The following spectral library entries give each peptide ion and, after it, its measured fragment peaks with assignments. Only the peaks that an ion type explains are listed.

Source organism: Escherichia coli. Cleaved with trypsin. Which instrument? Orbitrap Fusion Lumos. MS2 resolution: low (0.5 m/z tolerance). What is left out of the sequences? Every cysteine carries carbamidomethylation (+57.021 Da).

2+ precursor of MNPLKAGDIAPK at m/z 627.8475
129.10	100	y1-H2O
147.05	29	y1
226.19	18	y2-H2O
229.10	12	b2-NH3
244.20	54	y2
246.08	28	b2
315.20	14	y3
343.10	8	b3
428.27	20	y4
556.32	23	a5
582.32	9	y6-H2O
600.30	25	y6
671.37	17	y7
799.45	17	y8
1009.51	14	y10
Probability correct: 99%

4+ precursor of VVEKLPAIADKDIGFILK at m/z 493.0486
171.14	100	a2
199.14	42	b2
242.15	19	y2-H2O
260.14	62	y2
373.17	25	y3
403.27	25	y7++
452.21	21	b9-H2O++
520.41	24	y4
560.33	19	y10++ or y5-NH3
569.30	29	b5
577.36	21	y5
737.33	15	b7
805.48	36	y7
1048.60	20	y9
1119.52	18	y10
Probability correct: 99%

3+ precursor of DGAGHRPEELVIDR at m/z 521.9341
145.07	22	a2
157.09	15	y1-H2O
158.05	22	y1-NH3
173.05	41	b2
175.18	100	y1
244.08	18	b3
283.09	18	b4-H2O
301.06	16	b4
386.27	21	y3-NH3
403.23	43	y3
422.12	23	y10+++
502.23	53	y4
564.27	19	y9++
615.27	18	y5
632.27	23	y10++
660.83	59	y11++
696.78	23	y12++
970.39	18	y8
Probability correct: 99%

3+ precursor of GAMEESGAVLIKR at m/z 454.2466
129.10	58	b2
157.10	19	y1-H2O
158.05	20	y1-NH3
175.11	100	y1
303.19	29	y2
367.15	18	b8++
398.25	25	y3-H2O
416.24	57	y3
417.32	17	y3 13C
473.23	26	b10++
529.30	63	y4
530.39	22	y4 13C
628.35	54	y5
629.47	17	y5 13C
756.45	21	y7
843.54	40	y8
844.43	18	y8 13C
Probability correct: 99%

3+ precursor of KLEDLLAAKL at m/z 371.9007
129.11	100	y4-NH3+++ or y4-H2O+++
224.10	3	b2-H2O
243.17	6	y2-NH3
260.16	16	y2
331.20	5	y3
402.26	9	y4
468.18	3	b4-H2O
486.20	11	b4
599.23	3	b5
Probability correct: 99%

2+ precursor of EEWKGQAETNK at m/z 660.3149
129.14	100	y1-H2O
147.11	15	y1
159.07	98	immonium W
231.16	20	a2
244.07	13	y2-NH3
259.08	20	b2
261.14	13	y2
362.20	20	y3
427.11	10	b3-H2O
438.28	9	y8++
473.28	10	y4-H2O
491.18	9	y4
531.35	9	y9++
562.25	14	y5
690.27	5	y6
729.34	6	y7-H2O
730.33	11	y7-NH3 or a6
747.29	43	y7
748.23	16	y7 13C
875.38	22	y8
876.37	8	y8 13C
1031.44	5	a9
1061.47	10	y9
Probability correct: 99%